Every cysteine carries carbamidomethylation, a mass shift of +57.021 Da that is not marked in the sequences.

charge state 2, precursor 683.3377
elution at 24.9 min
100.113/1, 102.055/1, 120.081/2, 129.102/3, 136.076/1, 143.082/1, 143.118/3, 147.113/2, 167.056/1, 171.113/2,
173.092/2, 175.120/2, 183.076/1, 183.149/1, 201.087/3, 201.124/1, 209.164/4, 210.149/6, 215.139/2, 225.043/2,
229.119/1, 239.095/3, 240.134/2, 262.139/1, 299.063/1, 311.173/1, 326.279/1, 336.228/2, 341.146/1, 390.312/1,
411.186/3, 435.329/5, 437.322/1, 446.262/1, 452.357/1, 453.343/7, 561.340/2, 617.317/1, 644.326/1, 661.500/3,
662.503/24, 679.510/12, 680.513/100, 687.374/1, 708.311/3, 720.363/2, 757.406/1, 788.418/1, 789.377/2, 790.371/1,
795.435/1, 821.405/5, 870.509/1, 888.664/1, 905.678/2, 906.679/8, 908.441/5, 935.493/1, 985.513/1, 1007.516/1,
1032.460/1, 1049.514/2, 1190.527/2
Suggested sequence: AAESVSTSQMQVK (prob. 90%)
Modified residues: none; Formula: C55H96N16O22S; Calculated mass: 1364.6606 Da; Error: +0.2 ppm; Backbone bonds with an ion: 6 of 12; From protein: Eukaryotic translation initiation factor 2 subunit alpha (SUI2, Q5AAU7); Species: Candida albicans; Order taken from the database: E3-S4, S8-V12
Fragment matches: 147.113: y(1), 720.363: y(6), 821.405: y(7), 908.441: y(8), 1007.516: y(9), 143.082: b(2), 129.102: y(1)-H2O, 341.146: b(4)-H2O, 102.055: E immonium

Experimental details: Species: Candida albicans. Experimental condition: strain: T0; genotype: wild type; material: cells; medium: YPD; time: exponential phase (OD 1.0-1.5). Proteolytic enzyme: trypsin. The mass spectrometer used for acquisition was Q Exactive.